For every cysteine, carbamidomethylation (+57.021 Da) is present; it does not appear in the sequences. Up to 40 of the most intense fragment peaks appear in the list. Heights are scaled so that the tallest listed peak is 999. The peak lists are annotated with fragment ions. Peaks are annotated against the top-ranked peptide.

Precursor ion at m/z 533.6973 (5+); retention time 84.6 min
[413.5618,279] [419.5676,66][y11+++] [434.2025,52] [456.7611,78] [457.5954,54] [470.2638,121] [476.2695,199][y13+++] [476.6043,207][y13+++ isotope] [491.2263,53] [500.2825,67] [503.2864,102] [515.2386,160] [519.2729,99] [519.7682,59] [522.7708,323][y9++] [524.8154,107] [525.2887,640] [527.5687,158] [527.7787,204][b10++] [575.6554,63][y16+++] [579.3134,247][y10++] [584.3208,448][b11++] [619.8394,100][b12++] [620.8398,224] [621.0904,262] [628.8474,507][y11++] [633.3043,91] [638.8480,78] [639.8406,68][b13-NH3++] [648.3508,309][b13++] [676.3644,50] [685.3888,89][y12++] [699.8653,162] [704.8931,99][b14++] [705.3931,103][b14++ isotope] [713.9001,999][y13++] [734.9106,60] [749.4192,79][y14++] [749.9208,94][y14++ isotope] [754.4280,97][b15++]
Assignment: LADSKTNPINIAGLVLPHIHIGHAY
Reliability: strong
Chemical formula: C122H194N34O33 | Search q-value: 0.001 | Protein's organism: Chlamydomonas reinhardtii | Residues whose order the peaks leave open: L1-I9, P17-Y25

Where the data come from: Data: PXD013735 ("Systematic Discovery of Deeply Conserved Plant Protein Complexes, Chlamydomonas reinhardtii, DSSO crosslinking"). Sample from Chlamydomonas reinhardtii. Recorded for this sample: run type: fraction series; strain: UTEX 90; material: whole-cell native extract; treatment: DSSO crosslinking (0.5 mM, 1 hour); extract: size exclusion chromatography fraction of native extract; fraction: SEC fraction 19. The digest was prepared with chymotrypsin. Instrument = Orbitrap Fusion Lumos; fragmentation = CID.